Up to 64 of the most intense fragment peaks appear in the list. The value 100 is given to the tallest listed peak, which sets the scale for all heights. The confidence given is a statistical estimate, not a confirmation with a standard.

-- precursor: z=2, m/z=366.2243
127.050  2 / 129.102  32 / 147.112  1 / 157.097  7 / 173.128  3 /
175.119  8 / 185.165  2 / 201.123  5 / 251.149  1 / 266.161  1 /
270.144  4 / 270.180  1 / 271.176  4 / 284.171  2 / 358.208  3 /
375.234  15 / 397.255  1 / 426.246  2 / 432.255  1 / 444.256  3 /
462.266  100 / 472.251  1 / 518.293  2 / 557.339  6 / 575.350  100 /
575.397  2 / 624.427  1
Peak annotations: 175.12 [y1], 375.23 [y3], 462.27 [y4], 575.35 [y5], 157.10 [b2], 270.18 [b3], 271.18 [y2-NH3], 358.21 [y3-NH3], 444.26 [y4-H2O], 129.10 [a2], 173.13 [internal IS-CO], 201.12 [internal IS]
Likeliest peptide: GVISSIR (secure)
Formula: C31H58N10O10
Calculated mass: 730.4337 Da
Explained intensity: 90%
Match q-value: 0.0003
Protein: Elongation factor 4 (lepA, P65271)
Position in protein: 214-220
Organism: Staphylococcus aureus
Order not shown by the fragments: G1-V2, S5-I6

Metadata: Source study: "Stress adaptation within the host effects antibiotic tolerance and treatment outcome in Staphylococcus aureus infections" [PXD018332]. In terms of species, the sample is from Staphylococcus aureus. The sample: extract: insoluble protein fraction, trypsin digest. Cleaved with trypsin. Measured on Q Exactive.